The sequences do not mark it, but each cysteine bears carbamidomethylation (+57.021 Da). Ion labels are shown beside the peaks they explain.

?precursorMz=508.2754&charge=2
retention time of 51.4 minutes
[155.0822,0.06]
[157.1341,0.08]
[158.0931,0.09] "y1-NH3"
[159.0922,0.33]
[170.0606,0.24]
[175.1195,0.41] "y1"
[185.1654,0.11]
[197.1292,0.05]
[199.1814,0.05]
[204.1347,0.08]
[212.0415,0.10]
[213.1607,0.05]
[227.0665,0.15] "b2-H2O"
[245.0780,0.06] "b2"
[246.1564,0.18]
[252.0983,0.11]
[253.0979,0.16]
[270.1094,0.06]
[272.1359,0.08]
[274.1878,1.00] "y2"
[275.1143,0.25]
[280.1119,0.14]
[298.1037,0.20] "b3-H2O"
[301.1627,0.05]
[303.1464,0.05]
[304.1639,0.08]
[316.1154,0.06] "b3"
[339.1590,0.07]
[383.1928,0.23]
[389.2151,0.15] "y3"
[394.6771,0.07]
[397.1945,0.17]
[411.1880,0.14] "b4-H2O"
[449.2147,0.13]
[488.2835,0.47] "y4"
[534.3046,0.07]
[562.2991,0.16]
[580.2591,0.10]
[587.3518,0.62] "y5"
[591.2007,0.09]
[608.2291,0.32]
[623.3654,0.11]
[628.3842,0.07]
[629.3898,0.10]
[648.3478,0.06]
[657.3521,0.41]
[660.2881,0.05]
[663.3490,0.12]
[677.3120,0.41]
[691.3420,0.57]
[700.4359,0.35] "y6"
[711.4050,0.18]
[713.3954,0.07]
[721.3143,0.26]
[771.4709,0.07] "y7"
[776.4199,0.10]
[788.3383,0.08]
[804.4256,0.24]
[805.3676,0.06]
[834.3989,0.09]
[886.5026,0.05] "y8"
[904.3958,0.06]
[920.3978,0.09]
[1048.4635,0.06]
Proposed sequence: EDALVVDVR (confidence 99%)
Mods: none
Formula: C43H74N12O16
Calculated monoisotopic mass: 1014.5346 Da
Cleavages seen: 8 of 8
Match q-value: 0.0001
Observed mass: 1014.536 Da
Order not shown by the fragments: none

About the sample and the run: Taxonomy: Chlamydomonas reinhardtii. enzyme=trypsin. The measurements were made on Orbitrap Exploris 480.